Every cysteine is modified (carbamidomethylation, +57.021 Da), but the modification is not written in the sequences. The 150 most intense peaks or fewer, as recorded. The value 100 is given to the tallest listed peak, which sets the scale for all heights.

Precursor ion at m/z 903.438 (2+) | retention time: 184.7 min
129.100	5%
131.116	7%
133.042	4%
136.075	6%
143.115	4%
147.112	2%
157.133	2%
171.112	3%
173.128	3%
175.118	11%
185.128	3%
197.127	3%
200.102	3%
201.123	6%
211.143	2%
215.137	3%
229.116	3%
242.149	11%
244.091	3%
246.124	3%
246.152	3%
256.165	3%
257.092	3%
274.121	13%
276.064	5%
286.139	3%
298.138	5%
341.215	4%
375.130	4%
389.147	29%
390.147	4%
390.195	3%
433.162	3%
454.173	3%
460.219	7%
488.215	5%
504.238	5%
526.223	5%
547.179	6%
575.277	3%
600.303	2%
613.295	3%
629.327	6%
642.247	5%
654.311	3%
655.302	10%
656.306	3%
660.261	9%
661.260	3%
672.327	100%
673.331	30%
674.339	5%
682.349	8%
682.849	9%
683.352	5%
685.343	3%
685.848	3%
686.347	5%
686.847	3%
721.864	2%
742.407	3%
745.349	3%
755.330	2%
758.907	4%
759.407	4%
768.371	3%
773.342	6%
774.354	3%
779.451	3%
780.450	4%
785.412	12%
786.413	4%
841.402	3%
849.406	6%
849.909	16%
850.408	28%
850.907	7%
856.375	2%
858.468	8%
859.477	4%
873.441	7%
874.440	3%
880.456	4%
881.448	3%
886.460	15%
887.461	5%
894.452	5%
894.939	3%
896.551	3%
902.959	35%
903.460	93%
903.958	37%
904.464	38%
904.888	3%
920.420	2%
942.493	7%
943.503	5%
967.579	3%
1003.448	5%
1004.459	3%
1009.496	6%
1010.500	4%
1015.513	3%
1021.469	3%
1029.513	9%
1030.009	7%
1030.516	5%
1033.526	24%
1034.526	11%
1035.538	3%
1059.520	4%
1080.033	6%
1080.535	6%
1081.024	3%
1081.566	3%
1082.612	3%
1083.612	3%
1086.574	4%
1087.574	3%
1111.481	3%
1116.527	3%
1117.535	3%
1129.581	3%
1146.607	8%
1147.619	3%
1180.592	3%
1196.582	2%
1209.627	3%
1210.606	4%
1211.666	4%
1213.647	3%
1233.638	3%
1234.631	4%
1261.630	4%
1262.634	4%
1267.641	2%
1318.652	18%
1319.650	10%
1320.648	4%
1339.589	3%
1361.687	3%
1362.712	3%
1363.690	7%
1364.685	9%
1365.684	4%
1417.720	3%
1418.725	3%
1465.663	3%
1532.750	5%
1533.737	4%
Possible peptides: {"LCDVGDIFTIPANNEK": 0.99}
Modified residues: only the fixed ones; Intensity explained: 43%; Cleavages seen: 13 of 15; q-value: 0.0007
Fragment annotation: y1 = 147.112; y3 = 390.195; y4 = 504.238; y5 = 575.277; y6 = 672.327; y7 = 785.412; y8 = 886.460; y9 = 1033.526; y10 = 1146.607; y11 = 1261.630; y12 = 1318.652; y13 = 1417.720; y14 = 1532.750; b2 = 274.121; b3 = 389.147; b4 = 488.215; b6 = 660.261; b7 = 773.342; b8 = 920.420; b9 = 1021.469; y1-H2O = 129.100; y6-H2O = 654.311; y6-NH3 = 655.302; y9-H2O = 1015.513; y10-NH3 = 1129.581; b6-H2O = 642.247; b7-H2O = 755.330; b9-H2O = 1003.448; b10-H2O = 1116.527; a2 = 246.124; a4 = 460.219; a7 = 745.349; internal-TI-H2O = 197.127; internal-DI-CO = 201.123; internal-IP = 211.143; internal-TI = 215.137; internal-DI = 229.116; internal-NE = 244.091; internal-CD = 276.064; internal-GDI = 286.139; internal-CDV = 375.130; internal-PANNE = 526.223; imm. C(cam) = 133.042; b3 isotope = 390.147; y6-NH3 isotope = 656.306; b6 isotope = 661.260; y6 isotope = 673.331; y6 2nd isotope = 674.339; y7 isotope = 786.413; y8 isotope = 887.461; b9-H2O isotope = 1004.459; y9 isotope = 1034.526; y9 2nd isotope = 1035.538; b10-H2O isotope = 1117.535; y10 isotope = 1147.619; y11 isotope = 1262.634; y12 isotope = 1319.650; y12 2nd isotope = 1320.648; y13 isotope = 1418.725

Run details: The protein sample was treated with trypsin for digestion. The fragmentation method was HCD, and the measurements were made on Q Exactive.